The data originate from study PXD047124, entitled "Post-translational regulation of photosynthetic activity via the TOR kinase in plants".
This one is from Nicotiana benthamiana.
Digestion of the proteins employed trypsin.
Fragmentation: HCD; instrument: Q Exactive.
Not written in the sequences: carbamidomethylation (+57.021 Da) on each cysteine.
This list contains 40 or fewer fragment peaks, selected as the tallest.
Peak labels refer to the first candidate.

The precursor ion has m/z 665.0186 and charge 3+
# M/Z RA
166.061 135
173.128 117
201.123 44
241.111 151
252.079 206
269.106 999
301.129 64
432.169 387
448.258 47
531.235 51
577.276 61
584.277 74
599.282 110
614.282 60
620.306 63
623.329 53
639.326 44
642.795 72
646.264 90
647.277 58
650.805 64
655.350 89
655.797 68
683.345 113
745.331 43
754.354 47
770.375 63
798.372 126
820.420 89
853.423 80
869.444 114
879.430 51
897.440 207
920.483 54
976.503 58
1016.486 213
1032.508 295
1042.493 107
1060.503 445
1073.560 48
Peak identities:
y4 448.26
y6 620.31
y8 820.42
y10 976.50
y11 1073.56
b2 201.12
b8 920.48
a2 173.13
Likeliest peptide: SLEDHKPLPGVTVGDIGMK (90%)
Chemical formula: C87H145N23O28S | Error: -0.5 ppm | Share of listed intensity explained: 10% | Neutral mass: 1992.034 Da